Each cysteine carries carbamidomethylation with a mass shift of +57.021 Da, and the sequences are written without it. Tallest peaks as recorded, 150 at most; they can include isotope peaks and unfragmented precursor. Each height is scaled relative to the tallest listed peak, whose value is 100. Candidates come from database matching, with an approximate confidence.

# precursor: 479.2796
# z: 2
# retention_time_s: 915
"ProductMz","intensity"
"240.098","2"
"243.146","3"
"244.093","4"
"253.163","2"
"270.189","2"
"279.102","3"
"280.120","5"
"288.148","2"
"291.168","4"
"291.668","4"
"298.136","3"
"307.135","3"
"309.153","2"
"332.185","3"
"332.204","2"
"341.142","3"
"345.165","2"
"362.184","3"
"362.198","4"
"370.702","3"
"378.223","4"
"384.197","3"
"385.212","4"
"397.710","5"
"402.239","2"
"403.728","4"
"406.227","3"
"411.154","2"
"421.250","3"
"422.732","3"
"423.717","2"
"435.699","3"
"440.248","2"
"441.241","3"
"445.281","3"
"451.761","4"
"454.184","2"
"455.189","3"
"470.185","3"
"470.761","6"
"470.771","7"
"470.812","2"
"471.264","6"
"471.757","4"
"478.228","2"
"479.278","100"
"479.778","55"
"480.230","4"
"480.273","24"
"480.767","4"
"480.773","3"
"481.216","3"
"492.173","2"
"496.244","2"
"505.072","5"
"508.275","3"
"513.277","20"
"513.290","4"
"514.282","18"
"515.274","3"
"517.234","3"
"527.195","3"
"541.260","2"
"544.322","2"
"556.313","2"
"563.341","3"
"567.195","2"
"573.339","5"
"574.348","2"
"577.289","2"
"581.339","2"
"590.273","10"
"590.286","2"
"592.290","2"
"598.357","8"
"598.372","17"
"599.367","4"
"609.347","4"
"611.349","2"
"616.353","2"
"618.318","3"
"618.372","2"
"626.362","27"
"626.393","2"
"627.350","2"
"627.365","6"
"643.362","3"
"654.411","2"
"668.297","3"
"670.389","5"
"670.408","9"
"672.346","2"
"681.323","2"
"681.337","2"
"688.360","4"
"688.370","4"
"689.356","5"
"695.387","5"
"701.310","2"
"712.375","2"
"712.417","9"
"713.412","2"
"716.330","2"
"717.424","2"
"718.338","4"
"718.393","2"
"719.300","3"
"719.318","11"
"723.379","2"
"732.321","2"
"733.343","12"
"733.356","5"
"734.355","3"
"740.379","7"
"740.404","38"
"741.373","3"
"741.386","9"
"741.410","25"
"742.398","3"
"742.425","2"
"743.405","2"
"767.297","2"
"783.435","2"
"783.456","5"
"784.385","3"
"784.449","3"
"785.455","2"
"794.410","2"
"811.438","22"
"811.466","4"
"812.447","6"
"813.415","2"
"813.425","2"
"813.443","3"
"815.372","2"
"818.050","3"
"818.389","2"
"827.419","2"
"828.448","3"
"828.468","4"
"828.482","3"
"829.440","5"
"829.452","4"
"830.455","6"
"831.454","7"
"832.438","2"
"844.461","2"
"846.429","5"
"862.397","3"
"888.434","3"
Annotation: 445.28 y4, 573.34 y5 +Q, 688.36 y6 +D, 844.46 y7 +R, 422.73 y7²⁺, 270.19 b2 +LR, 385.21 b3 +D, 513.28 b4 +Q, 626.36 b5 +I, 740.40 b6 +N, 370.70 b6²⁺, 811.44 b7 +A, 406.23 b7²⁺, 556.31 y5-NH3, 827.42 y7-NH3, 253.16 b2-NH3, 496.24 b4-NH3, 609.35 b5-NH3, 723.38 b6-NH3, 362.20 b6-NH3²⁺, 794.41 b7-NH3, 397.71 b7-NH3²⁺, 470.76 precursor-NH3²⁺, 479.28 precursor²⁺, 471.26 precursor-NH3²⁺+i, 479.78 precursor²⁺+i, 574.35 y5+i, 627.37 b5+i, 741.41 b6+i, 812.45 b7+i, 813.44 b7+2i
Candidates, best first: {"LRDQINAK": 0.99}
Modified residues: none | Formula: C40H72N14O13 | Calculated mass: 956.5403 Da | Precursor mass error: +4.5 ppm | Explained intensity: 45% | Cleavages seen: 7 of 7 | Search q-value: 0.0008 | Protein match: Transcription regulator TrmB N-terminal domain-containing protein (NEF87_001274, A0ABY6HQY6) | Position in protein: 434-441 | Neutral mass: 956.545 Da | Residues whose order the peaks leave open: none

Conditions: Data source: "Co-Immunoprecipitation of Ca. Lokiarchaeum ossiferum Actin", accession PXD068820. The specimen is from Candidatus Lokiarchaeum ossiferum. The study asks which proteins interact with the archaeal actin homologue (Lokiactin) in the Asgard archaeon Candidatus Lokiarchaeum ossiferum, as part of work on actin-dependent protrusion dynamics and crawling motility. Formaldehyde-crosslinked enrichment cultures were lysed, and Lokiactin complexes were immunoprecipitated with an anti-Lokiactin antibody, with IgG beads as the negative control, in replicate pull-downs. Sample conditions: material: formaldehyde-crosslinked cell lysate; treatment: anti-Lokiactin antibody pull-down; extract: immunoprecipitation, on-bead digest. Protein cleavage by trypsin. Instrument | timsTOF HT.